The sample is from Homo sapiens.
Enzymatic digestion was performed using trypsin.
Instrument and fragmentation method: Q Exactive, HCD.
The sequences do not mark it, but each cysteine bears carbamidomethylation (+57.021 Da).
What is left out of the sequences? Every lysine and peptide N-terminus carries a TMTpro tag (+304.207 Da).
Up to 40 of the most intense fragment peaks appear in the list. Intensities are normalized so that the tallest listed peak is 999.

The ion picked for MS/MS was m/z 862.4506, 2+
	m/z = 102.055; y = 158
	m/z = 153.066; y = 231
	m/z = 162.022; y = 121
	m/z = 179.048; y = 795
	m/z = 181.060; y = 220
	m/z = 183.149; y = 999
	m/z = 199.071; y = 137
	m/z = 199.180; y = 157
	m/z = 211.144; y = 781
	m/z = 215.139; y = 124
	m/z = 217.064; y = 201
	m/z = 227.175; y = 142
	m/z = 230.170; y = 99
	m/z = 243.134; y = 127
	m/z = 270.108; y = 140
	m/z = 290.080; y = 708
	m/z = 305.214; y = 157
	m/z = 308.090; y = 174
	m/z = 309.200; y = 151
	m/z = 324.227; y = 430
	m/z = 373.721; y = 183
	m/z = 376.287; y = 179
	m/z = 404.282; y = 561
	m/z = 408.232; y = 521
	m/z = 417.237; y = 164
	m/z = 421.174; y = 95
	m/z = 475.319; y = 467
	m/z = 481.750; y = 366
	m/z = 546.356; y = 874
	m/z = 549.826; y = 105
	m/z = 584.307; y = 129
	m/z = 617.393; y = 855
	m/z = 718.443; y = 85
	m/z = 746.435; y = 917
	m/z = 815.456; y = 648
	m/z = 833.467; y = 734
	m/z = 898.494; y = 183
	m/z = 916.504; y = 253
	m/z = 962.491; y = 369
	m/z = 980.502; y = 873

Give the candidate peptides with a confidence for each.
VAAAESM(ox)PLLLEC
Reliability: 99%

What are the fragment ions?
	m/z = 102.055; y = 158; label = immonium E
	m/z = 153.066; y = 231; label = unknown
	m/z = 162.022; y = 121; label = unknown
	m/z = 179.048; y = 795; label = y1
	m/z = 181.060; y = 220; label = unknown
	m/z = 183.149; y = 999; label = int. PL-28
	m/z = 199.071; y = 137; label = unknown
	m/z = 199.180; y = 157; label = int. LL-28
	m/z = 211.144; y = 781; label = int. PL
	m/z = 215.139; y = 124; label = int. LE-28
	m/z = 217.064; y = 201; label = unknown
	m/z = 227.175; y = 142; label = int. LL
	m/z = 230.170; y = 99; label = unknown
	m/z = 243.134; y = 127; label = int. LE
	m/z = 270.108; y = 140; label = unknown
	m/z = 290.080; y = 708; label = y2-18
	m/z = 305.214; y = 157; label = whole tag
	m/z = 308.090; y = 174; label = y2
	m/z = 309.200; y = 151; label = unknown
	m/z = 324.227; y = 430; label = int. PLL
	m/z = 373.721; y = 183; label = unknown
	m/z = 376.287; y = 179; label = a1
	m/z = 404.282; y = 561; label = b1
	m/z = 408.232; y = 521; label = unknown
	m/z = 417.237; y = 164; label = unknown
	m/z = 421.174; y = 95; label = y3
	m/z = 475.319; y = 467; label = b2
	m/z = 481.750; y = 366; label = unknown
	m/z = 546.356; y = 874; label = b3
	m/z = 549.826; y = 105; label = unknown
	m/z = 584.307; y = 129; label = unknown
	m/z = 617.393; y = 855; label = b4
	m/z = 718.443; y = 85; label = a5
	m/z = 746.435; y = 917; label = b5
	m/z = 815.456; y = 648; label = b6-18
	m/z = 833.467; y = 734; label = b6
	m/z = 898.494; y = 183; label = unknown
	m/z = 916.504; y = 253; label = b7-64
	m/z = 962.491; y = 369; label = b7-18
	m/z = 980.502; y = 873; label = b7

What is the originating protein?
Importin-5 (IPO5, O00410), residues 721 to 733.

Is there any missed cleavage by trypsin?
No, none.

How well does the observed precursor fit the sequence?
Calculated m/z: 862.4501; error: +0.6 ppm.